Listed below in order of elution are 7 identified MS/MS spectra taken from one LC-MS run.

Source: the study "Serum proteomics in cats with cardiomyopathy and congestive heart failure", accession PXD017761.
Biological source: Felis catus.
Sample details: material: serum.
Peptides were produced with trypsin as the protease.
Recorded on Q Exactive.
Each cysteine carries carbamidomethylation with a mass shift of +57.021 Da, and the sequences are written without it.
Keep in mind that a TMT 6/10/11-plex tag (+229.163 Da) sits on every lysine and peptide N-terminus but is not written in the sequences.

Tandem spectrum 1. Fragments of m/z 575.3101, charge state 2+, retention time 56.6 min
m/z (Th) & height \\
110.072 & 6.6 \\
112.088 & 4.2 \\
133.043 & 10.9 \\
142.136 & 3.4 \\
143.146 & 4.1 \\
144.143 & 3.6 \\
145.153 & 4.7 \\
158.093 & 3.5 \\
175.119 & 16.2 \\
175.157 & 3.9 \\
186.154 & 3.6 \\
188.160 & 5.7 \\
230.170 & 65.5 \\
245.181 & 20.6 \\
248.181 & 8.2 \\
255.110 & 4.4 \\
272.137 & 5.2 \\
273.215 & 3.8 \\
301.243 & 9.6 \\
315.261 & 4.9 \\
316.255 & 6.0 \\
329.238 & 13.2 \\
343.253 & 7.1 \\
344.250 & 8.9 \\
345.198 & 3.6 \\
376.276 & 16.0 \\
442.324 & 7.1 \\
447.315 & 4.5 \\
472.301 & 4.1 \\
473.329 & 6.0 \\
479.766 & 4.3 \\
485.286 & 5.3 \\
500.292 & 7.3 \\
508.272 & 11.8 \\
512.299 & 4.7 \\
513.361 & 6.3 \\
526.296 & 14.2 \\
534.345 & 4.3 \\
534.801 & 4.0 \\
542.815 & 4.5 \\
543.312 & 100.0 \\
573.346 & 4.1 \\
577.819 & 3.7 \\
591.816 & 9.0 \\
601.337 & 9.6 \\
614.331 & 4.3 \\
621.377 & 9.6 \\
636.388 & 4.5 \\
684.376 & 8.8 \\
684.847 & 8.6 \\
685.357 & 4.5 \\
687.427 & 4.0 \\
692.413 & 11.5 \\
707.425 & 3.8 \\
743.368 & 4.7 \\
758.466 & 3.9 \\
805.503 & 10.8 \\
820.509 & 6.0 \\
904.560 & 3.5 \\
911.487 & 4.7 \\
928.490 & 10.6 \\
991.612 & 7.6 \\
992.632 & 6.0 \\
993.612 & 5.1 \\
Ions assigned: 112.088: imm R-NH3 | 158.093: y1-NH3 | 175.119: y1 | 230.170: cleaved tag | 272.137: y2-NH3 | 315.261: a1 | 343.253: b1 | 472.301: b2 | 485.286: y4-CH4SO | 543.312: precursor-CH4SO++ | 573.346: a3 | 601.337: b3 | 684.376: b4-CH4SO | 743.368: y6-CH4SO
Matches:
#1 LEEM(+15.99)LNR - highly likely
Error: -0.5 ppm
Cleavages seen: 4 of 6
Species: Felis catus

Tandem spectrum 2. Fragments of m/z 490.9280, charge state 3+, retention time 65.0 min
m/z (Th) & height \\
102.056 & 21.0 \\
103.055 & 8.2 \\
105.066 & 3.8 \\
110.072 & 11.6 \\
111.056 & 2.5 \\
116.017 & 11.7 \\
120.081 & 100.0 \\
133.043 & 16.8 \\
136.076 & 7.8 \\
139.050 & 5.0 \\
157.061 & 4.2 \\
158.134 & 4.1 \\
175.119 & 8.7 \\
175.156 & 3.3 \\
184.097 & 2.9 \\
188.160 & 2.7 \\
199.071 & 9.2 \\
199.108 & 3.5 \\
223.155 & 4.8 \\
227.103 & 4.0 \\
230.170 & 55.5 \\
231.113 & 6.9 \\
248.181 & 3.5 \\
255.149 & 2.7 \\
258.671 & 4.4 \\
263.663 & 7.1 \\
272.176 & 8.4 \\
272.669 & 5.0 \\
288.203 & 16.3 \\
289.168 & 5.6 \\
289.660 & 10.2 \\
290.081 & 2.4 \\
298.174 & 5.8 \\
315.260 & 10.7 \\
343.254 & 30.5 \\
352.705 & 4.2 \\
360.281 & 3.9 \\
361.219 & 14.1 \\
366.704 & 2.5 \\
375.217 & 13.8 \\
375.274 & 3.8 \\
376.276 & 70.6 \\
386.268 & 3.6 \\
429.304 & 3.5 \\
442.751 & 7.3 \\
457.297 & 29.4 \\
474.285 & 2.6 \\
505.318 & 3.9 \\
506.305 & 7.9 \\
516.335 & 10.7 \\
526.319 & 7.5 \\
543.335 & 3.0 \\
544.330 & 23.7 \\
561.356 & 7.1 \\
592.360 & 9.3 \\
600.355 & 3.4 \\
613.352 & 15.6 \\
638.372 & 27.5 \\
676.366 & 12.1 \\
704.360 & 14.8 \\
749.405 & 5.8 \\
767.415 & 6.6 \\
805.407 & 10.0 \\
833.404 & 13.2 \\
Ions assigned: 102.056: imm E | 120.081: imm F | 133.043: imm C(cam) | 230.170: cleaved tag | 290.081: internal CE | 315.260: a1 | 343.254: b1 | 376.276: y1 | 429.304: a2 | 457.297: b2 | 516.335: a3 | 526.319: b3-H2O | 544.330: b3 | 638.372: y3 | 676.366: a4 | 704.360: b4 | 749.405: y4-H2O | 767.415: y4 | 805.407: a5 | 833.404: b5
Matches:
#1 INSCEFDK - almost certain
Error: +2.1 ppm
Cleavages seen: 6 of 7
Species: Felis catus

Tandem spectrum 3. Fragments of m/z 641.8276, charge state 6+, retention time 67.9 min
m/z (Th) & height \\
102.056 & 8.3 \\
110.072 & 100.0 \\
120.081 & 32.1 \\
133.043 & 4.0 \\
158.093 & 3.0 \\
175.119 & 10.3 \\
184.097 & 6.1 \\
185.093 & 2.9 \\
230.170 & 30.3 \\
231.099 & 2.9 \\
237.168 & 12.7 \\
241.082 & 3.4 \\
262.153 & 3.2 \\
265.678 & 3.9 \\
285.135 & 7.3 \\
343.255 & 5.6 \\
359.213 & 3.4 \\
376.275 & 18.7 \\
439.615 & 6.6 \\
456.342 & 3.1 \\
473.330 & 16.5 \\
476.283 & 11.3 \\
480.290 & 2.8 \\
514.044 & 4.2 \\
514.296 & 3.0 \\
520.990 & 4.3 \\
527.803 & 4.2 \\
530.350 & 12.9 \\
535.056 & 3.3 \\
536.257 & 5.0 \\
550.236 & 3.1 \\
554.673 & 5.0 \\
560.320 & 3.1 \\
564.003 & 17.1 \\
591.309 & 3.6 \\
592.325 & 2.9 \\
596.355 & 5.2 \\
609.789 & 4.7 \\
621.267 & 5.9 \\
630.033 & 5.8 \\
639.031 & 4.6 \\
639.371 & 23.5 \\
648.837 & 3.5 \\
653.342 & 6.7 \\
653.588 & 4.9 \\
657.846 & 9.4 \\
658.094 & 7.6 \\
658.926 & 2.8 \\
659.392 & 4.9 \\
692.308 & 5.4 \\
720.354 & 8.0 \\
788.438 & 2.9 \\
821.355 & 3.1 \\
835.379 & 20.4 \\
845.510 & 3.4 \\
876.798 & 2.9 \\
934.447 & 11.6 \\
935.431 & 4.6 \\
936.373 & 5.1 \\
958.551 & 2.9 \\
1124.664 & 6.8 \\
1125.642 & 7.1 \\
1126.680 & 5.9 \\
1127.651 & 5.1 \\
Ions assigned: 102.056: imm E | 110.072: imm H | 120.081: imm F | 158.093: y1-NH3 | 175.119: y1 | 230.170: cleaved tag | 231.099: internal TE | 285.135: internal FH | 439.615: b5+++ | 476.283: y4 | 480.290: b4++ | 520.990: b7+++ | 536.257: y9++ | 564.003: b8+++ | 591.309: y5 | 596.355: b9+++ | 609.789: y10++ | 639.371: b10+++ | 658.926: b5++ | 720.354: y6 | 835.379: y7 | 845.510: b8++ | 876.798: b16+++ | 934.447: y8 | 958.551: b10++
Matches:
#1 GKWEKPFEPEHTTEEDFHVDEDTTVR - almost certain
Error: +1.7 ppm
Cleavages seen: 14 of 25
Species: Felis catus

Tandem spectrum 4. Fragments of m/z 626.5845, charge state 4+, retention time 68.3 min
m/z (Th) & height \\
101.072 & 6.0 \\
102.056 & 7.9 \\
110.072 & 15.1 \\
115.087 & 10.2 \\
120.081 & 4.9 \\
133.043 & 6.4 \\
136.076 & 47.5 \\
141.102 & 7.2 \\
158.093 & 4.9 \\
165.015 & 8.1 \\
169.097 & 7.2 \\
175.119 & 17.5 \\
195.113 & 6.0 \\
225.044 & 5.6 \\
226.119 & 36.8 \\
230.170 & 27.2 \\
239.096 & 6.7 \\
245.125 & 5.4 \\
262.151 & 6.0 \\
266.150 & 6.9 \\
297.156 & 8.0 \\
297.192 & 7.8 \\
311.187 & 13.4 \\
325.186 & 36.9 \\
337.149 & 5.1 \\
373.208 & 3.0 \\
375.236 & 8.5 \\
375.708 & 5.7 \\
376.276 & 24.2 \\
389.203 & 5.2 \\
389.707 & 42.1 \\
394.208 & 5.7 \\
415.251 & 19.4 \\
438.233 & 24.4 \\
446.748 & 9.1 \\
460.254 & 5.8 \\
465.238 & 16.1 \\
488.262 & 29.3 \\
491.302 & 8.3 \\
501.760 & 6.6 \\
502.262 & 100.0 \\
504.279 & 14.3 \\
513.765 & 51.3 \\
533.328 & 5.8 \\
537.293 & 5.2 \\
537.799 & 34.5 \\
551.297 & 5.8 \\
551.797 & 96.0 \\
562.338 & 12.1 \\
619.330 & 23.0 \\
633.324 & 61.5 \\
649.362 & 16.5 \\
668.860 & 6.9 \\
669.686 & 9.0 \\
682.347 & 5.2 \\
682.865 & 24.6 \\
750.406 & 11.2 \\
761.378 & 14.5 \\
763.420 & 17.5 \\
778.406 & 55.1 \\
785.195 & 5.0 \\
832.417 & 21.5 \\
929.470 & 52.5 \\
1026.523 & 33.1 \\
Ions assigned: 101.072: imm Q | 102.056: imm E | 110.072: imm H | 136.076: imm Y | 141.102: internal PA-CO | 158.093: y1-NH3 | 169.097: internal PA | 175.119: y1 | 195.113: internal PP | 226.119: internal QP | 230.170: cleaved tag | 245.125: y2-NH3 | 262.151: y2 | 266.150: internal PPA | 297.156: internal PAQ | 325.186: b4++ | 375.236: y3 | 389.707: b5++ | 394.208: internal PPAQ | 415.251: b2 | 438.233: b6++ | 465.238: y8++ | 502.262: b7++ | 504.279: y4 | 513.765: y9++ | 551.797: b8++ | 633.324: y5 | 649.362: b4 | 682.865: b10++ | 750.406: a5 | 761.378: y6 | 778.406: b5 | 832.417: y7 | 929.470: y8 | 1026.523: y9
Matches:
#1 GQPHEPQVYVLPPAQEELSR - almost certain
Error: +0.8 ppm
Cleavages seen: 16 of 19

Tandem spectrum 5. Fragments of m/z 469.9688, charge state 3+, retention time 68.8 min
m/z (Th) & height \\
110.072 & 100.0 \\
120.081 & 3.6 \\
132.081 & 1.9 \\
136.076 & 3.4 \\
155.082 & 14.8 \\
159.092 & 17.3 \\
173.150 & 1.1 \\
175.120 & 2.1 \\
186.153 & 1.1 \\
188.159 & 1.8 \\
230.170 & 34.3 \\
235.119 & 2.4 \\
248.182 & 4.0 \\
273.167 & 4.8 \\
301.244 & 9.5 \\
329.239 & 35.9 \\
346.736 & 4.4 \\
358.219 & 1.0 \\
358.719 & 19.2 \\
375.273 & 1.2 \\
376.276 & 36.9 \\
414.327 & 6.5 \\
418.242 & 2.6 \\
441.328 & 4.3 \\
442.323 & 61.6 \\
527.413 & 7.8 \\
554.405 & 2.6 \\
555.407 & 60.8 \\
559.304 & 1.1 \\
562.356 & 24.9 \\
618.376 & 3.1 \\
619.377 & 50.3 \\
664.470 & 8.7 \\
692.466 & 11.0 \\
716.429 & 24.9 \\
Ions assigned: 110.072: imm H | 155.082: internal PG | 159.092: imm W | 230.170: cleaved tag | 235.119: internal HP | 273.167: y2-NH3++ | 301.244: a1 | 329.239: b1 | 346.736: b4++ | 358.719: y4++ | 376.276: y1 | 414.327: a2 | 442.323: b2 | 527.413: a3 | 555.407: b3 | 562.356: y2 | 619.377: y3 | 664.470: a4 | 692.466: b4 | 716.429: y4
Matches:
#1 VIIHPGWK - almost certain
Error: +3.0 ppm
Cleavages seen: 7 of 7
Species: Felis catus

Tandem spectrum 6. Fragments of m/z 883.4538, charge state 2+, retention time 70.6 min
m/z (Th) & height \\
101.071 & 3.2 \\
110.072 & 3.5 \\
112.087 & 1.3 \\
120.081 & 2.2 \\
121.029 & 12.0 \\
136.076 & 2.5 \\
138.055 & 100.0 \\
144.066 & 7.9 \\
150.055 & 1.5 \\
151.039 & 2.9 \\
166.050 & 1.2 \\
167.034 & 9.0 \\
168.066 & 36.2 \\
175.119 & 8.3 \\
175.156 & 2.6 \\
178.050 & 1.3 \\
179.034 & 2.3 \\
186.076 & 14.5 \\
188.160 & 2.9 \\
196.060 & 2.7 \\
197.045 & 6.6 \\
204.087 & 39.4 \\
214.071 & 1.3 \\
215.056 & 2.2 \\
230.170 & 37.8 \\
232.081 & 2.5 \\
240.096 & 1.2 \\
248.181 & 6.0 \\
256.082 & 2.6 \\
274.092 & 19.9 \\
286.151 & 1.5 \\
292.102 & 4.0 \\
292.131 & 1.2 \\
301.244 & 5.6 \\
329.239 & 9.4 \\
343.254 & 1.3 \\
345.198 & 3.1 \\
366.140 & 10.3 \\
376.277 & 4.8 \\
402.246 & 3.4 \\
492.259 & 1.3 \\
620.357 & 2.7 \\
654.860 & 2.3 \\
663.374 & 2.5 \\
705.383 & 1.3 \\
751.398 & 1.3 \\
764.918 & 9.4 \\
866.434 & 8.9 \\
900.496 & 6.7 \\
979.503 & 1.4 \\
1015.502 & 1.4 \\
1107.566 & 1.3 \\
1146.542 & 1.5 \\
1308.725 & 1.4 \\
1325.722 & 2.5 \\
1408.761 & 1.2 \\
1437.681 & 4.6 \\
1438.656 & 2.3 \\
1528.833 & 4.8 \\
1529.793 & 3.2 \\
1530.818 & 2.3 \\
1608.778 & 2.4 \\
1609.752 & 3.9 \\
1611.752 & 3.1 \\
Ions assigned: 101.071: imm Q | 112.087: imm R-NH3 | 136.076: imm Y | 175.119: y1 | 230.170: cleaved tag | 286.151: y2-NH3 | 301.244: a1 | 329.239: b1 | 402.246: y3 | 620.357: b3 | 751.398: b4 | 866.434: b5 | 900.496: y7 | 979.503: b6 | 1015.502: y8 | 1107.566: b7 | 1146.542: y9 | 1437.681: y11
Matches:
#1 VYQMDIQQEVQR - highly likely
Error: -5.7 ppm
Cleavages seen: 8 of 11
Species: Felis catus

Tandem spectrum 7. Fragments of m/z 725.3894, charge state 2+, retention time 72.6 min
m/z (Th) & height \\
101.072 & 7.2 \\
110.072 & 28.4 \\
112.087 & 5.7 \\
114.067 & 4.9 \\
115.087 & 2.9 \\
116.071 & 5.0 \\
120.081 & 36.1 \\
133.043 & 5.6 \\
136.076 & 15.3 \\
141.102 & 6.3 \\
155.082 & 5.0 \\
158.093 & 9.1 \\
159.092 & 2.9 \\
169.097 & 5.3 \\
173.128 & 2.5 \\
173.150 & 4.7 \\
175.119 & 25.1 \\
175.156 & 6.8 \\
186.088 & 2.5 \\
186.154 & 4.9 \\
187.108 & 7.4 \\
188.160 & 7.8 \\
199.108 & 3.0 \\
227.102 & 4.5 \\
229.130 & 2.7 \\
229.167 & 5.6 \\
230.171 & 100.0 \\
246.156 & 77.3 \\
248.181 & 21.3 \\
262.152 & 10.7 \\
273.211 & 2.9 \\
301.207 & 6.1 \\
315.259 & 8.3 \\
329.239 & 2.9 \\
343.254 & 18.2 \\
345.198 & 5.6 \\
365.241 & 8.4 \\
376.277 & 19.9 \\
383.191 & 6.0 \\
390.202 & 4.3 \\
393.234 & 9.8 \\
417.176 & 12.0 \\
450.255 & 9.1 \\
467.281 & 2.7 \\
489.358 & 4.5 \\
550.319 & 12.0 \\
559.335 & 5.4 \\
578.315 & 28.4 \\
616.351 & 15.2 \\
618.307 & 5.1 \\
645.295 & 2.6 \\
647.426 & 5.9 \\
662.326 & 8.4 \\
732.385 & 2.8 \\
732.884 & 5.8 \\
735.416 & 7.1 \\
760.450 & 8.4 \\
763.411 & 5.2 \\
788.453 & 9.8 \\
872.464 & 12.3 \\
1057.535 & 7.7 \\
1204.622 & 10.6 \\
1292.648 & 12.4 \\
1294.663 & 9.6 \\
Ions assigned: 101.072: imm Q | 112.087: imm R-NH3 | 120.081: imm F | 136.076: imm Y | 158.093: y1-NH3 | 175.119: y1 | 229.130: y2-NH3 | 230.171: cleaved tag | 246.156: y2 | 365.241: a1 | 393.234: b1 | 417.176: internal PGFD | 450.255: b2 | 550.319: a3 | 578.315: b3 | 645.295: y6-NH3 | 662.326: y6 | 788.453: b5 | 872.464: y8 | 1057.535: y10 | 1204.622: b9
Matches:
#1 YGQPLPGFDAR - almost certain
Error: +1.9 ppm
Cleavages seen: 6 of 10
Species: Felis catus